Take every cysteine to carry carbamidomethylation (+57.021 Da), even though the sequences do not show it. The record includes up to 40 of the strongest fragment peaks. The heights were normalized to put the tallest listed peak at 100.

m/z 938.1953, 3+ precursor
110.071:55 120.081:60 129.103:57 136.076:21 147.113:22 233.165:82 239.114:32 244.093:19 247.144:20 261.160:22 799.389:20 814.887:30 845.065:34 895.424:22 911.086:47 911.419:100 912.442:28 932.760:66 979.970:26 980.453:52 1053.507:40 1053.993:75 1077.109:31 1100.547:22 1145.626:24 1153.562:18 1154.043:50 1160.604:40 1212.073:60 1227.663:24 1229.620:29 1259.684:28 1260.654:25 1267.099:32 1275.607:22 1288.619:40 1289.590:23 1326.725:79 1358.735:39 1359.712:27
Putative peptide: VFIYHGSSLGVVVKPSQVLEGEAVGIK
Confidence: strong
PTMs: none | Calculated mass: 2811.5535 Da | Error: +3.8 ppm | Intensity explained: 31% | Backbone bonds with an ion: 8 of 26 | From protein: Integrin alpha-7 (Itga7, Q61738) | Protein positions: 455-481 | Order not fixed by the main ion series: V1-F2, I3-Y4, G6-V11, P15-I26
Peak annotations:
110.071 55 immonium H
120.081 60 immonium F
129.103 57 y1-18
136.076 21 immonium Y
147.113 22 y1
233.165 82 unassigned
239.114 32 unassigned
244.093 19 unassigned
247.144 20 b2
261.160 22 unassigned
799.389 20 unassigned
814.887 30 unassigned
845.065 34 unassigned
895.424 22 unassigned
911.086 47 unassigned
911.419 100 unassigned
912.442 28 unassigned
932.760 66 unassigned
979.970 26 unassigned
980.453 52 unassigned
1053.507 40 unassigned
1053.993 75 unassigned
1077.109 31 y22(2+)
1100.547 22 unassigned
1145.626 24 y23(2+)
1153.562 18 unassigned
1154.043 50 unassigned
1160.604 40 b11
1212.073 60 unassigned
1227.663 24 unassigned
1229.620 29 unassigned
1259.684 28 b12
1260.654 25 unassigned
1267.099 32 unassigned
1275.607 22 unassigned
1288.619 40 unassigned
1289.590 23 unassigned
1326.725 79 y13
1358.735 39 b13
1359.712 27 unassigned

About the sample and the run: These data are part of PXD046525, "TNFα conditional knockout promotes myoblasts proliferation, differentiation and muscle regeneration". Organism: Mus musculus. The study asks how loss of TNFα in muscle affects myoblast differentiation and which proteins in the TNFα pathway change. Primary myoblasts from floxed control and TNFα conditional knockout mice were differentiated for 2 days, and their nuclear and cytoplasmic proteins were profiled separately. Conditions of this sample: material: primary myoblasts; genotype: floxed control (Tnf flox); time: 2 days differentiation; extract: cytoplasmic protein fraction. Digestion protease: trypsin. The spectra come from Orbitrap Exploris 480, and fragmentation was by HCD.